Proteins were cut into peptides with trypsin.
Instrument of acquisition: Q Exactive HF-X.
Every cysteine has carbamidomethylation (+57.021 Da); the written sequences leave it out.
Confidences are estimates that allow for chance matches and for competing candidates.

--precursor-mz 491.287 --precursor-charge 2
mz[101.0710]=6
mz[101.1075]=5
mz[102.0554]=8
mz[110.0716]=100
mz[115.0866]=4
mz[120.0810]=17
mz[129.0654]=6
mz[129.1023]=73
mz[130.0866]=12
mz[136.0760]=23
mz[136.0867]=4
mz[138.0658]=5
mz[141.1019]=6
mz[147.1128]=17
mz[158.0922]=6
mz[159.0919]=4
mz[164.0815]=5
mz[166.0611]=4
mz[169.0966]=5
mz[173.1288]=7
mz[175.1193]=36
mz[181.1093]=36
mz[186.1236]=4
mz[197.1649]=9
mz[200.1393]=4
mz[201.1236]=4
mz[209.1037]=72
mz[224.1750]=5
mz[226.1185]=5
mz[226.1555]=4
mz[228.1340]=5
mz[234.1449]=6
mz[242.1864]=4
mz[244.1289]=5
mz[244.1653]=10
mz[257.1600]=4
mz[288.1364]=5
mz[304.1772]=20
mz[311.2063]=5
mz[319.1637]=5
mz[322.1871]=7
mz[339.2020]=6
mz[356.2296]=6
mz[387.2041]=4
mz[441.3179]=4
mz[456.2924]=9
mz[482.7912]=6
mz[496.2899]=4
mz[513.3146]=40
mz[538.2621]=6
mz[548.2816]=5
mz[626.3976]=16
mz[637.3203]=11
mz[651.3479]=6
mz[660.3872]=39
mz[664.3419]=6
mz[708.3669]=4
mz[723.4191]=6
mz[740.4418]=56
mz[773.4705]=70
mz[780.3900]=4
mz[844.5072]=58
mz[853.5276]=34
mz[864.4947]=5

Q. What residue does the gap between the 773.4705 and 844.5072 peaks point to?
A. Gap of 71.0367 observed, consistent with residue mass 71.0371 for alanine (A).

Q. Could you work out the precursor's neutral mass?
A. Neutral mass: 980.559 Da; formula: (m/z − 1.00728) × 2.

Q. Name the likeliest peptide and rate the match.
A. HAIPAVAFR - 0.95

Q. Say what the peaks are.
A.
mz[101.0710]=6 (n/a)
mz[101.1075]=5 (n/a)
mz[102.0554]=8 (n/a)
mz[110.0716]=100 (H immonium)
mz[115.0866]=4 (n/a)
mz[120.0810]=17 (F immonium)
mz[129.0654]=6 (n/a)
mz[129.1023]=73 (n/a)
mz[130.0866]=12 (n/a)
mz[136.0760]=23 (n/a)
mz[136.0867]=4 (n/a)
mz[138.0658]=5 (n/a)
mz[141.1019]=6 (internal-PA-CO)
mz[147.1128]=17 (n/a)
mz[158.0922]=6 (y1-NH3)
mz[159.0919]=4 (n/a)
mz[164.0815]=5 (n/a)
mz[166.0611]=4 (n/a)
mz[169.0966]=5 (internal-PA)
mz[173.1288]=7 (n/a)
mz[175.1193]=36 (y1)
mz[181.1093]=36 (a2)
mz[186.1236]=4 (n/a)
mz[197.1649]=9 (n/a)
mz[200.1393]=4 (n/a)
mz[201.1236]=4 (n/a)
mz[209.1037]=72 (b2)
mz[224.1750]=5 (n/a)
mz[226.1185]=5 (n/a)
mz[226.1555]=4 (n/a)
mz[228.1340]=5 (n/a)
mz[234.1449]=6 (n/a)
mz[242.1864]=4 (n/a)
mz[244.1289]=5 (n/a)
mz[244.1653]=10 (n/a)
mz[257.1600]=4 (n/a)
mz[288.1364]=5 (n/a)
mz[304.1772]=20 (b3-H2O)
mz[311.2063]=5 (n/a)
mz[319.1637]=5 (n/a)
mz[322.1871]=7 (b3)
mz[339.2020]=6 (internal-PAVA)
mz[356.2296]=6 (n/a)
mz[387.2041]=4 (n/a)
mz[441.3179]=4 (n/a)
mz[456.2924]=9 (n/a)
mz[482.7912]=6 (n/a)
mz[496.2899]=4 (n/a)
mz[513.3146]=40 (n/a)
mz[538.2621]=6 (n/a)
mz[548.2816]=5 (n/a)
mz[626.3976]=16 (n/a)
mz[637.3203]=11 (n/a)
mz[651.3479]=6 (n/a)
mz[660.3872]=39 (b7)
mz[664.3419]=6 (n/a)
mz[708.3669]=4 (n/a)
mz[723.4191]=6 (n/a)
mz[740.4418]=56 (n/a)
mz[773.4705]=70 (y7)
mz[780.3900]=4 (n/a)
mz[844.5072]=58 (y8)
mz[853.5276]=34 (n/a)
mz[864.4947]=5 (n/a)

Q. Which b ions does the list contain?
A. b2, b3 and b7.

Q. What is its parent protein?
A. Little elongation complex subunit 2 C-terminal domain-containing protein (DPMN_130219, A0A9D4H789, Dreissena polymorpha), residues 494 to 502 (other genes whose proteins hold it: 1).

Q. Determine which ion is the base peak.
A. The peak at m/z 110.0716 comes from H immonium, that is, the immonium ion of histidine.

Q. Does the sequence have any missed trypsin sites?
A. No missed sites.